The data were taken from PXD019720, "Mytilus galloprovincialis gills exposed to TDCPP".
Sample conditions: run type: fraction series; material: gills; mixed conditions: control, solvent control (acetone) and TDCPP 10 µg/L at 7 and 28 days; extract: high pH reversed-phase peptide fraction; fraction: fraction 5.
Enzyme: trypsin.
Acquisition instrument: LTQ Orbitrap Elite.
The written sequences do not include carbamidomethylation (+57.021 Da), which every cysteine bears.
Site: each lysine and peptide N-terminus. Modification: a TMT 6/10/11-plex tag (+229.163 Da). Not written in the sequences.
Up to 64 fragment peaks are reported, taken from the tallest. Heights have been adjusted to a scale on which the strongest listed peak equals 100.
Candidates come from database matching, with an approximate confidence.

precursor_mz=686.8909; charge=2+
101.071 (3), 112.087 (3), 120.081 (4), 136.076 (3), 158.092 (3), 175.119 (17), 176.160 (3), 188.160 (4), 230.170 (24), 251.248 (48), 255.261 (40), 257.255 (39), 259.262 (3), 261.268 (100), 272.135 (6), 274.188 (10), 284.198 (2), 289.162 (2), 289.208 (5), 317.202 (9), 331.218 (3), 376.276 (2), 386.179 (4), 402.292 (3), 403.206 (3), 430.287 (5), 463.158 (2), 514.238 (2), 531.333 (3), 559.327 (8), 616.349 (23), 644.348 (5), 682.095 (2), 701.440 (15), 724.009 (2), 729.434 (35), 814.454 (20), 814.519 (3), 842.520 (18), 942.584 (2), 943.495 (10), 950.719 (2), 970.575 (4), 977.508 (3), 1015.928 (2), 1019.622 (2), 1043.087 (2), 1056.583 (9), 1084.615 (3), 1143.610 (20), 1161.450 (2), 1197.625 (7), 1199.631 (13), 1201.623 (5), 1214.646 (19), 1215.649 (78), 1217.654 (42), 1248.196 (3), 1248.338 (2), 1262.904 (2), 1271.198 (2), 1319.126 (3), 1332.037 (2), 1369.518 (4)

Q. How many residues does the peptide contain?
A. 10 residues long.

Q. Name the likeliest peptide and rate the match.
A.
* SLEGLLQNNR (confidence 0.99)

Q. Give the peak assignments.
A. 101.07 Q immonium | 112.09 R-NH3 immonium | 158.09 y1-NH3+ | 175.12 y1+ | 230.17 intact tag | 272.14 y2-NH3+ | 284.20 int GLL | 289.16 y2+ | 289.21 a1+ | 317.20 b1+ | 386.18 y3-NH3+ | 402.29 a2+ | 403.21 y3+ | 430.29 b2+ | 514.24 y4-NH3+ | 531.33 a3+ | 559.33 b3+ | 616.35 b4+ | 644.35 y5+ | 701.44 a5+ | 729.43 b5+ | 814.45 y7+ | 814.52 a6+ | 842.52 b6+ | 942.58 a7+ | 943.50 y8+ | 970.58 b7+ | 1056.58 y9+ | 1084.62 b8+

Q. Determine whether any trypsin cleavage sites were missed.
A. Count: 0.

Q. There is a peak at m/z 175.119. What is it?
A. Peak m/z 175.119 -> y1+: the last residue (R), charge 1+.

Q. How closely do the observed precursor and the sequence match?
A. Calculated m/z: 686.8909; error: -0.1 ppm.